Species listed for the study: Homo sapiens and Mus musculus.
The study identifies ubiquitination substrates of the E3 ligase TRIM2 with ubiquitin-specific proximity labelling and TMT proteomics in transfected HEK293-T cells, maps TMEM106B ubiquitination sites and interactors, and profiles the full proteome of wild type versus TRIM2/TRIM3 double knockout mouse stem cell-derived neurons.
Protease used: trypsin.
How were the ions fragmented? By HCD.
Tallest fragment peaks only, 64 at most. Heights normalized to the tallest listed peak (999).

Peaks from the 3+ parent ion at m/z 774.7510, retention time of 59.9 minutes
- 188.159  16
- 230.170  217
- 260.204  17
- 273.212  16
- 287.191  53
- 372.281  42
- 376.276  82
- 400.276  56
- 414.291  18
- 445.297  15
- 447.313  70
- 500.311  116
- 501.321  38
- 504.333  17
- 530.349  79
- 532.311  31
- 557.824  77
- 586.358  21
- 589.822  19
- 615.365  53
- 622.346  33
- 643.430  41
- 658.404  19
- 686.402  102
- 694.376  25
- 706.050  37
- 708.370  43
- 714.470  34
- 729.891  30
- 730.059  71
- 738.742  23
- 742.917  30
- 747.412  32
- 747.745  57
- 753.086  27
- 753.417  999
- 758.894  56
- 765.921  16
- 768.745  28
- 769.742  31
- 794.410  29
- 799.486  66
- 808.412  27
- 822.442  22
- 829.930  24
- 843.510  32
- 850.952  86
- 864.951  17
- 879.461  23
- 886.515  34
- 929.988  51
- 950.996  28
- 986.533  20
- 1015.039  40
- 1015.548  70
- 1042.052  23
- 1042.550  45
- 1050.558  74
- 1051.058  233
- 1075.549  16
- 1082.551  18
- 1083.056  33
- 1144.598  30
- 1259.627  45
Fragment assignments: 376.276 [y_1]; 447.313 [y_2]; 532.311 [y_7 2+]; 589.822 [y_8 2+]; 287.191 [b_1]; 400.276 [b_2]; 501.321 [b_3]; 615.365 [b_4]; 686.402 [b_5]; 799.486 [b_6]; 886.515 [b_7]; 1144.598 [b_9]; 1259.627 [b_10]; 708.370 [b_11 2+]; 808.412 [b_13 2+]; 864.951 [b_14 2+]; 530.349 [y_3-CH4SO]; 643.430 [y_4-CH4SO]; 714.470 [y_5-CH4SO]; 843.510 [y_6-CH4SO]; 500.311 [y_7-CH4SO 2+]; 557.824 [y_8-CH4SO 2+]; 372.281 [a_2]; 658.404 [a_5]; 753.417 [p-CH4SO 3+]; 768.745 [p-H2O 3+]; 230.170 [whole tag]
Best match: [TMT6plex]-GITNALSEEDREALM[Oxidation]AK[TMT6plex], probability 0.99
Mods: a TMT 6/10/11-plex tag on the N-terminus, oxidation on M15 and a TMT 6/10/11-plex tag on K17; Monoisotopic mass: 2321.2303 Da; Error: +0.4 ppm; Matched intensity: 63%; Bonds covered: 14 of 16; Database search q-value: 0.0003; Taxon: Mus musculus; Cleavage: one end was not made by the enzyme